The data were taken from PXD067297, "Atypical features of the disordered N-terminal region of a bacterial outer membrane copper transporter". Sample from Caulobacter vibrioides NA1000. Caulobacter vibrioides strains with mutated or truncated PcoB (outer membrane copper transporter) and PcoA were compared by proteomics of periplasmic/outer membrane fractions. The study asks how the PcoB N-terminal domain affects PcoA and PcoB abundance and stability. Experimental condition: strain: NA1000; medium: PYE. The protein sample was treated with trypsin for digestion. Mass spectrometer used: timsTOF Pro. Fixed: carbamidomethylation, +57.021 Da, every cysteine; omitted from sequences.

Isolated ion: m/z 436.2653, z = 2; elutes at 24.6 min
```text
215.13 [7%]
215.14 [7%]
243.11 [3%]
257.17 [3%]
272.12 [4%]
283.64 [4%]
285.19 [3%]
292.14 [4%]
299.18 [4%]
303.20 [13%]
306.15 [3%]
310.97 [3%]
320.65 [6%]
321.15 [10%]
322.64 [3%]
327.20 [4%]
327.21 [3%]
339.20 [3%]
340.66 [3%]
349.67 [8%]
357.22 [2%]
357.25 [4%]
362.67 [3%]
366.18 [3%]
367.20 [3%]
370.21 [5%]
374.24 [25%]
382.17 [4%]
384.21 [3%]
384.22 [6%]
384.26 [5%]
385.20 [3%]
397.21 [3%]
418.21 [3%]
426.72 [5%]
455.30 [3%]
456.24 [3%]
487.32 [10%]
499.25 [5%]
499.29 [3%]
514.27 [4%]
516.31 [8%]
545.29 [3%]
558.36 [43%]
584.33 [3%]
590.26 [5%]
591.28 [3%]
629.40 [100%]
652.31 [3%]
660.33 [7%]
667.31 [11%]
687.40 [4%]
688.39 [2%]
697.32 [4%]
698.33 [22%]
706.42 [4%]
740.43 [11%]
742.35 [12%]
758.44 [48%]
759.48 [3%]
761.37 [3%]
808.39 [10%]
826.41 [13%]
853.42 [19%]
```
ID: LEAAIAGVK
Assignment confidence: 0.99
Mods: none; Chemical formula: C39H70N10O12; Error: -1.6 ppm; Bonds covered: 6 of 8; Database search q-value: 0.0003; Species: Caulobacter vibrioides; Order not fixed by the main ion series: G7-K9
Fragment annotation:
  303.20 y3+
  374.24 y4+
  487.32 y5+
  558.36 y6+
  629.40 y7+
  758.44 y8+
  385.20 b4+
  285.19 y3-H2O+
  357.22 y4-NH3+
  740.43 y8-H2O+
  367.20 b4-H2O+
  215.14 a2+
  272.12 int(EAA)
  327.20 int(AAIA)